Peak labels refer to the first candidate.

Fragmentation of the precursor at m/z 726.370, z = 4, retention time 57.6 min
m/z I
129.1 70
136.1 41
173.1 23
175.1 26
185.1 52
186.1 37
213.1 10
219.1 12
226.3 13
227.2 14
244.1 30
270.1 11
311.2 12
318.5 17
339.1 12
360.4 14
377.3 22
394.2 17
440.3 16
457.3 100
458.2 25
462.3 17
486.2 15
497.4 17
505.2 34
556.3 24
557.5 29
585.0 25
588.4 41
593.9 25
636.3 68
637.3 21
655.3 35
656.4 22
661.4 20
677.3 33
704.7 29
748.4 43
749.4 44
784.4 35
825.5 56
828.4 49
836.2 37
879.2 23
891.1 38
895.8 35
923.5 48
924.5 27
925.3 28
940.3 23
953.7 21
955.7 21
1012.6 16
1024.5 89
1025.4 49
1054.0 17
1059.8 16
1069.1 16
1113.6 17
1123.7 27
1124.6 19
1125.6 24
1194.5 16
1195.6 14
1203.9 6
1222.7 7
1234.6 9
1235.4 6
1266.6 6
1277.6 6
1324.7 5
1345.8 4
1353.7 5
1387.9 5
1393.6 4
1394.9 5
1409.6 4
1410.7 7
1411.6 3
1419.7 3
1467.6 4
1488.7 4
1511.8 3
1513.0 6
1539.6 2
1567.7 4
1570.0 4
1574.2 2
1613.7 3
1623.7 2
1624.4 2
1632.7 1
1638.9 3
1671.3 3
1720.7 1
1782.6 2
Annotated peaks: y1 175.1, a2 185.1, b2 213.1, y3 377.3, b9²⁺ 497.4, y4 505.2, y16³⁺ or b16³⁺ 593.9, y5 636.3, y5 isotope 637.3, y6 749.4, y7 836.2, y8 923.5, y8 isotope 924.5, b17²⁺ 940.3, y17²⁺ 955.7, y9 1024.5, y9 isotope 1025.4, y19²⁺ 1059.8, y10 1123.7, b21-NH3²⁺ or b21-H2O²⁺ 1125.6, y11 1194.5, y11 isotope 1195.6, b11-H2O 1234.6, y24²⁺ 1345.8, a12 1353.7
First choice: VIKEEVSHAMKEQQAAVTSSIMQAMR
Confidence: firm, 99%
Modified residues: none
Molecular formula: C121H208N36O40S3
Theoretical neutral mass: 2901.4511 Da
Explained intensity: 36%
Cleavages seen: 13 of 25
Protein: Enhancer of mRNA-decapping protein 4 (edc4.S, A0A8J0V5Y7)
Residues: 1211-1236
Stretches of unproven order: V1-I2, K3-S7, H8-A9, M10-A15, A24-M25

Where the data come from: Organism of origin: Xenopus laevis. Experimental condition: material: egg extract; extract: biotinylated H3.3 N-terminal tail peptide pull-down, streptavidin beads. Proteins were digested with trypsin. Fragmentation was carried out by HCD, with Orbitrap Fusion as the instrument. Fragment masses are of low resolution, good to about 0.5 m/z.